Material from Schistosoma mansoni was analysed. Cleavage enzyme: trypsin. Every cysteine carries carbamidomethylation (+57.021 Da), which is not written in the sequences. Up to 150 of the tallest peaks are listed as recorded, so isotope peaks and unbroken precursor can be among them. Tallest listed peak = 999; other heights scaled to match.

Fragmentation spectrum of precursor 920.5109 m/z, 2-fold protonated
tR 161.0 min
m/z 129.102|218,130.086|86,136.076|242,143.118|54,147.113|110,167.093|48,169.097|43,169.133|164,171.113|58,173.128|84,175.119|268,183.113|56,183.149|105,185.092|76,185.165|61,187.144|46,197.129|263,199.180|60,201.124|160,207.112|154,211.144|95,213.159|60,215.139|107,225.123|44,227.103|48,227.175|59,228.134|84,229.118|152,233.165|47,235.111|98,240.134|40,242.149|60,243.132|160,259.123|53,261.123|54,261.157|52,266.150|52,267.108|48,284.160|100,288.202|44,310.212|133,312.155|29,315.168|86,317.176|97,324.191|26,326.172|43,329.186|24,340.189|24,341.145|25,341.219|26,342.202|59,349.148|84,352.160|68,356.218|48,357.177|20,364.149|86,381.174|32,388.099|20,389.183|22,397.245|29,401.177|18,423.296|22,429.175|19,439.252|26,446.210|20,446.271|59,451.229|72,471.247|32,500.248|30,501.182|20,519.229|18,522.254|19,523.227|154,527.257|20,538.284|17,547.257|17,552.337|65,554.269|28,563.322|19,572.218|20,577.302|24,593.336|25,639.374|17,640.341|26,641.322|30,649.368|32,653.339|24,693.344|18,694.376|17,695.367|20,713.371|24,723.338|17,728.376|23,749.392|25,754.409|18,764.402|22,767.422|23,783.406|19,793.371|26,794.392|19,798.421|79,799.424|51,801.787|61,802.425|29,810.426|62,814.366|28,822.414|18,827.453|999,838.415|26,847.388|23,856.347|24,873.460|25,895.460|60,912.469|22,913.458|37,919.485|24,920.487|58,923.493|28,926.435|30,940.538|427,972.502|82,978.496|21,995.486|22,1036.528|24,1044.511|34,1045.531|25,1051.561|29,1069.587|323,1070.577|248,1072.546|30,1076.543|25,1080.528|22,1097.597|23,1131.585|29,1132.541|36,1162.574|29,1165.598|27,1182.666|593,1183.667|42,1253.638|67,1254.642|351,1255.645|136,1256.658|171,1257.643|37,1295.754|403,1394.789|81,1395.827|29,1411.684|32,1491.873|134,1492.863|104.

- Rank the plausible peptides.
  FNSPVLLEIPHFASLR
Certainty: 0.99

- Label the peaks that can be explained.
  m/z 175.119: y1
m/z 266.150: int. SPV-H2O
m/z 284.160: int. SPV
m/z 288.202: y2
m/z 310.212: int. PVL
m/z 340.189: int. EIP
m/z 349.148: b3
m/z 356.218: int. LLE
m/z 397.245: int. SPVL
m/z 423.296: int. PVLL
m/z 429.175: b4-NH3
m/z 446.210: b4
m/z 446.271: y4
m/z 527.257: b5-H2O
m/z 552.337: int. PVLLE
m/z 593.336: y5
m/z 639.374: y11-H2O(2+)
m/z 640.341: b6-H2O
m/z 641.322: b6-NH3
m/z 653.339: int. PHFASL
m/z 713.371: y6-NH3
m/z 754.409: b7-NH3
m/z 810.426: y7-NH3
m/z 827.453: y7
m/z 923.493: y8-NH3
m/z 940.538: y8
m/z 1051.561: y9-H2O
m/z 1069.587: y9
m/z 1182.666: y10
m/z 1183.667: y10 13C
m/z 1295.754: y11
m/z 1394.789: y12
m/z 1491.873: y13

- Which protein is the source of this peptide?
  Putative ankyrin 2,3/unc44 (A0A3Q0KP19), residues 1120 to 1135; number of other genes with the same peptide: 1.

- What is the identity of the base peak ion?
  Peak at m/z 827.453, assigned y7: the last 7 residues (PHFASLR), charge 1+.

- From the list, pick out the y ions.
  y1, y2, y4, y5, y7, y8, y9, y10, y11, y12 and y13.